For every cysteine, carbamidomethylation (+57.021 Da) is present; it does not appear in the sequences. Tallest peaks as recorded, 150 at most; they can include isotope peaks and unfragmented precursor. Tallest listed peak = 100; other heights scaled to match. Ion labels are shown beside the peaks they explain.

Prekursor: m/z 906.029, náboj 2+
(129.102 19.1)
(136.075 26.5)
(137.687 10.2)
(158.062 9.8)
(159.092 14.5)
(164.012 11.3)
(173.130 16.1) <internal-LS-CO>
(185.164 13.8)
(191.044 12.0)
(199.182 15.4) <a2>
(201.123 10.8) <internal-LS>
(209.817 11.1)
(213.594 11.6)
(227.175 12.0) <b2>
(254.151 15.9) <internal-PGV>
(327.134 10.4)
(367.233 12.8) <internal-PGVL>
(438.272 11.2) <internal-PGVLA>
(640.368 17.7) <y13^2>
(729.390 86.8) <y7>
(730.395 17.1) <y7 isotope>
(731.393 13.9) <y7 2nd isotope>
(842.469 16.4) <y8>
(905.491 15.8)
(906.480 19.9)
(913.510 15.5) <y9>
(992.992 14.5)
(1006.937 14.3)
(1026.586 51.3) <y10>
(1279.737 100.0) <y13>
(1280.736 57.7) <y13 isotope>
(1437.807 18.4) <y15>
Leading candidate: LLFGTPGVLALPGLSEAR [fairly confident]
Monoisotopic mass: 1810.0353 Da
Share of listed intensity explained: 69%
Bonds covered: 7 of 17
From protein: Fibronectin type-III domain-containing protein (NEMVEDRAFT_v1g242265, A7S1W3)
Observed mass: 1810.043 Da

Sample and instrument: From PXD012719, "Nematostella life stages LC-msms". This sample is of Nematostella vectensis origin. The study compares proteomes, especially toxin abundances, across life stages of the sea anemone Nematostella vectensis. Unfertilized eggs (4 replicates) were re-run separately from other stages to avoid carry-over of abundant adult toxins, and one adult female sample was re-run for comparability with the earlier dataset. Digested with trypsin. Acquisition details: instrument Q Exactive, fragmentation HCD.